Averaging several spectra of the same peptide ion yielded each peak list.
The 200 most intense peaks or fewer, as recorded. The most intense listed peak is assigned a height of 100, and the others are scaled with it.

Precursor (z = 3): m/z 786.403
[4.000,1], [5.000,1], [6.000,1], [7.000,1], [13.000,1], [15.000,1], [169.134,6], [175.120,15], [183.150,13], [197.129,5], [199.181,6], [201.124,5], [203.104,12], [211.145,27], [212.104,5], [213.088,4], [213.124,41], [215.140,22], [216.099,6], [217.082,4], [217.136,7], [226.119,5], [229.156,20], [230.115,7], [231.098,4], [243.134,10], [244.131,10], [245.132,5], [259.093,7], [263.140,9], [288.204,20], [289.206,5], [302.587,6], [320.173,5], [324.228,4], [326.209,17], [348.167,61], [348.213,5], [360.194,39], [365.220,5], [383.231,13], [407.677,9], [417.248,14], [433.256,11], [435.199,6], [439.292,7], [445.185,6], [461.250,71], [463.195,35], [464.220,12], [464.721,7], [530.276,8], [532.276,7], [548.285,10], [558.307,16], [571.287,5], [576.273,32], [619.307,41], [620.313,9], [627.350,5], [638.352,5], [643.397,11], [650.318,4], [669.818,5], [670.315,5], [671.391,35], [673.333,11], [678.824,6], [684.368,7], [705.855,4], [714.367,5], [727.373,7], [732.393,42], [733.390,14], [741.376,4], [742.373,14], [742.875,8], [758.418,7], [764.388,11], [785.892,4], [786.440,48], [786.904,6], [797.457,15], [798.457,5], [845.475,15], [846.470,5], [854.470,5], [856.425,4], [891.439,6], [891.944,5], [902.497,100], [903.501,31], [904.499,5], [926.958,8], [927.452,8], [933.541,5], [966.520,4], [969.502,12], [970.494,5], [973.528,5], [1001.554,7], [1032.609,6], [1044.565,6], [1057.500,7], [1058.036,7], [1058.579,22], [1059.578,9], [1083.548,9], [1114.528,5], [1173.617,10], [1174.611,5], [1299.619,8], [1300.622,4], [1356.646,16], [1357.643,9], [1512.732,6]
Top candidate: LEDGRLLGDNTDGVGLLSDLER
Probability correct: 0.99
Also possible: none found
PTMs: none | Chemical formula: C98H165N29O38 | Intensity explained: 37% | Cleavages seen: 17 of 21 | Source protein: Shikimate dehydrogenase (NADP(+)) (aroE, P15770) | Taxon: Escherichia coli
Ion assignments:
- y1, 175.120
- a2, 215.140
- b2, 243.134
- y3, 417.248
- y4, 532.276
- b5, 571.287
- y5, 619.307
- y5 13C, 620.313
- b12(2+), 650.318
- b13-H2O(2+), 669.818
- b13-H2O(2+) 13C, 670.315
- b13(2+), 678.824
- b6, 684.368
- y6, 732.393
- y6 13C, 733.390
- b7, 797.457
- b7 13C, 798.457
- y7, 845.475
- y7 13C, 846.470
- b8, 854.470
- y8, 902.497
- y8 13C, 903.501
- y8 13C2, 904.499
- b9, 969.502
- b9 13C, 970.494
- y9, 1001.554
- y20(2+), 1058.036
- y10, 1058.579
- y10 13C, 1059.578
- b10, 1083.548
- y11, 1173.617
- y11 13C, 1174.611
- b12, 1299.619
- b12 13C, 1300.622
- b13, 1356.646
- b13 13C, 1357.643
- b15, 1512.732

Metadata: Material from Escherichia coli was analysed. Frag. method: HCD.